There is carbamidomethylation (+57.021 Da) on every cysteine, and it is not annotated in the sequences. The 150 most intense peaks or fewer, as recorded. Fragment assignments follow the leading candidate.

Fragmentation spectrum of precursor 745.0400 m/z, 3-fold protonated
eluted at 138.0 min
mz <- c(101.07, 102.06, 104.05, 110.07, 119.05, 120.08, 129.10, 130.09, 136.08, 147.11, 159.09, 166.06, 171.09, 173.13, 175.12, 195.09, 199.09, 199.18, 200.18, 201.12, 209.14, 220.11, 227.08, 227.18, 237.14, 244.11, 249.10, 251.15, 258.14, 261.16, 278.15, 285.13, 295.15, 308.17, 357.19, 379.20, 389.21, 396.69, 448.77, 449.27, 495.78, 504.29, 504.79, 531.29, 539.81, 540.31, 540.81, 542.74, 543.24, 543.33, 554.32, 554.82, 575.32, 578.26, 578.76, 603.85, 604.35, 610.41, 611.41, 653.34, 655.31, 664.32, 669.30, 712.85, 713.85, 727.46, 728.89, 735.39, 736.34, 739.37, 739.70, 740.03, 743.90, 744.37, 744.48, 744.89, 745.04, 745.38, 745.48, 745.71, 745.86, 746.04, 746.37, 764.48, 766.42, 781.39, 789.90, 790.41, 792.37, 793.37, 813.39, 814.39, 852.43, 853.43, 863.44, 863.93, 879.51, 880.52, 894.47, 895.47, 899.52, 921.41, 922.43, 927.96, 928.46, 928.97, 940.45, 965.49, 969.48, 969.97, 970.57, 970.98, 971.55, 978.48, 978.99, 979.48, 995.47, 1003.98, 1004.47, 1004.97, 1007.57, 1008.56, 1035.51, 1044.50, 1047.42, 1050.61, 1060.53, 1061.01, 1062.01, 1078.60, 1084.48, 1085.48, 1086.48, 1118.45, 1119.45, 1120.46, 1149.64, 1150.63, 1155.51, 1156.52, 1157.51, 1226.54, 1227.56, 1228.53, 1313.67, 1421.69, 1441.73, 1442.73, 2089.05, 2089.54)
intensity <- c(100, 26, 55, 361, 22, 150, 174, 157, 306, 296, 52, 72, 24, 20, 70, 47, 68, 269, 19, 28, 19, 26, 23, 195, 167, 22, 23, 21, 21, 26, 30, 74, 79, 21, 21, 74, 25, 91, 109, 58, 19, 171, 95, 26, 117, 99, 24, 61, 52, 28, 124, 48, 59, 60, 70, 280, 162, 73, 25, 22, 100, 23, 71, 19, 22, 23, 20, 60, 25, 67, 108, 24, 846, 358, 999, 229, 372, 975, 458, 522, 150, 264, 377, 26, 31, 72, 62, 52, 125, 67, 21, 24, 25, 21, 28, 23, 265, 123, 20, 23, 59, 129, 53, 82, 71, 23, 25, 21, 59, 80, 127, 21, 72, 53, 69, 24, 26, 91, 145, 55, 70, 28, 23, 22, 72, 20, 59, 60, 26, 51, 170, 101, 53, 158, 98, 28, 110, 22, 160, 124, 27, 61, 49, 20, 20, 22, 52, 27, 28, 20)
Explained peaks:
147.11: y1
278.15: y2
379.20: y3
655.31: y5
792.37: y6
396.69: y6^2+
921.41: y7
1084.48: y8
542.74: y8^2+
1155.51: y9
578.26: y9^2+
1226.54: y10
1003.98: y17^2+
1060.53: y18^2+
227.18: b2
610.41: b5
764.48: b7
879.51: b8
1007.57: b9
504.29: b9^2+
1078.60: b10
539.81: b10^2+
1149.64: b11
575.32: b11^2+
1441.73: b13
789.90: b14^2+
863.44: b15^2+
927.96: b16^2+
978.48: b17^2+
129.10: y1-H2O
130.09: y1-NH3
669.30: y11-NH3^2+
995.47: y17-NH3^2+
495.78: b9-NH3^2+
531.29: b10-NH3^2+
781.39: b14-NH3^2+
969.48: b17-H2O^2+
969.97: b17-NH3^2+
1035.51: b18-NH3^2+
199.18: a2
1050.61: a10
739.37: precursor-NH3^3+
745.04: precursor^3+
285.13: internal-HF
101.07: imm. Q
102.06: imm. E
104.05: imm. M
110.07: imm. H
120.08: imm. F
136.08: imm. Y
200.18: a2 M+1
504.79: b9^2+ M+1
540.31: b10^2+ M+1
540.81: b10^2+ M+2
543.24: y8^2+ M+1
578.76: y9^2+ M+1
611.41: b5 M+1
739.70: precursor-NH3^3+ M+1
740.03: precursor-NH3^3+ M+2
745.38: precursor^3+ M+1
745.71: precursor^3+ M+2
746.04: precursor^3+ M+3
790.41: b14^2+ M+1
793.37: y6 M+1
863.93: b15^2+ M+1
880.52: b8 M+1
928.46: b16^2+ M+1
928.97: b16^2+ M+2
978.99: b17^2+ M+1
979.48: b17^2+ M+2
1004.47: y17^2+ M+1
1004.97: y17^2+ M+2
1008.56: b9 M+1
1085.48: y8 M+1
1086.48: y8 M+2
1150.63: b11 M+1
1156.52: y9 M+1
1442.73: b13 M+1
Leading candidate: ILLRNPGN[Deamidated]QAAYEHFETMK
Chance of being right: 0.98
Competing matches: none found
Mods: deamidation on N8; Formula: C99H153N27O30S; Intensity explained: 57%; Backbone bonds with an ion: 15 of 18; Protein: Vinculin (VCL, P18206); Neutral mass: 2232.098 Da; Order not shown by the fragments: L3-N5, P6-G7

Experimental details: The sample was prepared from Homo sapiens. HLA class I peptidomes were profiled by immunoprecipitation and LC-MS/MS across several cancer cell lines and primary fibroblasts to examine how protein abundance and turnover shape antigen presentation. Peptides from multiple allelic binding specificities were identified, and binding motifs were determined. Sample details: material: cells; extract: HLA class I bound peptides (immunoprecipitation); fraction: SCX fraction 3. Fragmentation: HCD.